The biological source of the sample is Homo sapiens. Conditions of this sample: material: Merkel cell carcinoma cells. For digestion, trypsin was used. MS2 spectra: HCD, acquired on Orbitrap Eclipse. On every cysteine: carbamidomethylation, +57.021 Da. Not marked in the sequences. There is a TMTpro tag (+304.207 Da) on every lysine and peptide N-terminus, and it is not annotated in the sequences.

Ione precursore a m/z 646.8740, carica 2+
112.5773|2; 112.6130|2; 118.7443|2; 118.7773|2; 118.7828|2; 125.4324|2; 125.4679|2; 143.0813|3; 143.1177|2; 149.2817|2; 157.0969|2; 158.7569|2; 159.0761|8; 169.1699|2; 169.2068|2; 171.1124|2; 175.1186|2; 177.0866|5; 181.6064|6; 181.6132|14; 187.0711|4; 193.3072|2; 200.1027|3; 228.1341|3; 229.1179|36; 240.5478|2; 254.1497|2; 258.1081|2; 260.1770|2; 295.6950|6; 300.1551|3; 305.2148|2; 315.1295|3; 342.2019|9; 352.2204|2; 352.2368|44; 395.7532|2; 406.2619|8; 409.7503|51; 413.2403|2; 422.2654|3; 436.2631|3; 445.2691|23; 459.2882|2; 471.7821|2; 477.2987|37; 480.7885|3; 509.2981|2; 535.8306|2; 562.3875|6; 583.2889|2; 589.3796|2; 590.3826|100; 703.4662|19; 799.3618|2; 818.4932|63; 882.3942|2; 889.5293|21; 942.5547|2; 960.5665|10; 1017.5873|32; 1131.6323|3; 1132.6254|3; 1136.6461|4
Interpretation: TALLDAAGVAS
Est. probability: 99%
PTMs: only the fixed ones
Protein: 60 kDa heat shock protein, mitochondrial (HSPD1, P10809)
Order not fixed by the main ion series: A10-S11
Peak assignments: 177.0866 [y2]; 406.2619 [b1]; 477.2987 [b2]; 590.3826 [b3]; 703.4662 [b4]; 818.4932 [b5]; 889.5293 [b6]; 960.5665 [b7]; 1017.5873 [b8]; 159.0761 [y2-H2O]; 459.2882 [b2-H2O]; 942.5547 [b7-H2O]; 562.3875 [a3]; 143.0813 [int(AA)]; 143.1177 [int(VA-CO)]; 157.0969 [int(GV)]; 171.1124 [int(VA)]; 187.0711 [int(DA)]; 200.1027 [int(AAG)]; 228.1341 [int(AGV)]; 229.1179 [int(LD)]; 258.1081 [int(DAA)]; 300.1551 [int(LDA)]; 315.1295 [int(DAAG)]; 342.2019 [int(LLD)]; 413.2403 [int(ALLD)]; 305.2148 [cleaved tag]